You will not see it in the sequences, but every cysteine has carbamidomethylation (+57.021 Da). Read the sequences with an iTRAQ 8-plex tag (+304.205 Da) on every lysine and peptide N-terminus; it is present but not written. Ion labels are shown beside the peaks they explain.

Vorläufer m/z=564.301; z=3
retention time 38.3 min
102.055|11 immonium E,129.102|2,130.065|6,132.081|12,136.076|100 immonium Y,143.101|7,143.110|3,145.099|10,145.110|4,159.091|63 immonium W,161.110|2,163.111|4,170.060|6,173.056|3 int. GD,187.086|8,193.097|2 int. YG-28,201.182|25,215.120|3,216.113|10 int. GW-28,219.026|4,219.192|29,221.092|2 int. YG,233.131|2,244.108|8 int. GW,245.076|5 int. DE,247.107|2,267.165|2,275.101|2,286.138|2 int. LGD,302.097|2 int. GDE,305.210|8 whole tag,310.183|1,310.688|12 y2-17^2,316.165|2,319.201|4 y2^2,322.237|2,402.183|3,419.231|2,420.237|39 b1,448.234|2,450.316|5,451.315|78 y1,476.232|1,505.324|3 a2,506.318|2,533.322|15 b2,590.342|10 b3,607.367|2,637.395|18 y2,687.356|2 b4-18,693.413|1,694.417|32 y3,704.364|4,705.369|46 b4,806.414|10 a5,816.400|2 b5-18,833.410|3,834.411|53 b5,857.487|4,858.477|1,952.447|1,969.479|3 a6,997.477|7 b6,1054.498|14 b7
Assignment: DLGDEYGWK
Confidence: 99%
Lower-ranked matches: none found
Mods: only the fixed ones
Chemical formula: C63[13C]14H115N17[15N]2O23
Calculated mass: 1689.8824 Da
Bond coverage: 8 of 8
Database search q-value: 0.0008
Order taken from the database: none

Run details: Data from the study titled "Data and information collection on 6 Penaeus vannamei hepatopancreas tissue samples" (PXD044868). Sampled organism(s): Penaeus vannamei. Proteolytic enzyme: trypsin. Run on Q Exactive HF.